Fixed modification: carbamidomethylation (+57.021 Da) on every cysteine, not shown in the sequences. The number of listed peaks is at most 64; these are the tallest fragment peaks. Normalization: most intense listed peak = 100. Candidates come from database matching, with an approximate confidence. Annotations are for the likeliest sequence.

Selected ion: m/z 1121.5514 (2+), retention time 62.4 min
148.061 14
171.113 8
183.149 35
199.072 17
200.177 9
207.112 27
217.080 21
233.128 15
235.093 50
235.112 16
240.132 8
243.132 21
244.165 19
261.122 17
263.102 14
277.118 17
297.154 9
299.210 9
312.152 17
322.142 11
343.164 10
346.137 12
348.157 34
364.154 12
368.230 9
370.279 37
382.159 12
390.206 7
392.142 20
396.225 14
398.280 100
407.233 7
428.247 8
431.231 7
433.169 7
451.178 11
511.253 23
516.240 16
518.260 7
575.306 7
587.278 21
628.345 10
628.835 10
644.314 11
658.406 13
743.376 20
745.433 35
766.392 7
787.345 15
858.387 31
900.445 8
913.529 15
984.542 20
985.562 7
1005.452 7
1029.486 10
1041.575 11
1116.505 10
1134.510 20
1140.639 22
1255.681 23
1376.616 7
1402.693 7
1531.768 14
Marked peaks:
- 148.061: y1
- 235.093: y2
- 382.159: y3
- 299.210: b3
- 398.280: b4
- 745.433: b7
- 913.529: b9
- 984.542: b10
- 1041.575: b11
- 1140.639: b12
- 1255.681: b13
- 628.345: b13^2+
- 1531.768: b15
- 766.392: b15^2+
- 217.080: y2-18
- 364.154: y3-18
- 451.178: y4-18
- 200.177: a2
- 322.142: int SFS
- 343.164: int AGVD
- 348.157: int PYS
- 390.206: int FEL
- 396.225: int PAAGV
- 431.231: int AVPY
- 511.253: int PAAGVD
Likeliest peptide: KVAVPYSPAAGVDFELESFSE
Probability correct: 0.99
Alternative assignments: none
Modified residues: none | Elemental formula: C103H152N22O34 | Calculated mass: 2241.0841 Da | Precursor mass error: +1.8 ppm | Bonds covered: 12 of 20 | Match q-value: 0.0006 | Protein's organism: Homo sapiens | Peptide ends: one end was not made by the enzyme | Order not fixed by the main ion series: K1-A3, P5-S7, P8-A9, F14-E15, L16-S18

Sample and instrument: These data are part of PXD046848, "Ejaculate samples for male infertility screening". The sample comes from Homo sapiens. The study compares the proteome of whole ejaculate with the proteomes of seminal plasma and spermatozoa separated from the same ejaculate. The aim is to judge whether ejaculate can serve as a simple specimen for protein markers of male fertility. Semen came from three healthy normozoospermic fertile donors; each fraction was measured by label-free shotgun proteomics with technical replicate injections. Recorded for this sample: material: spermatozoa; clinical group: healthy normozoospermic fertile. The proteins had been digested by trypsin. Run on Q Exactive HF.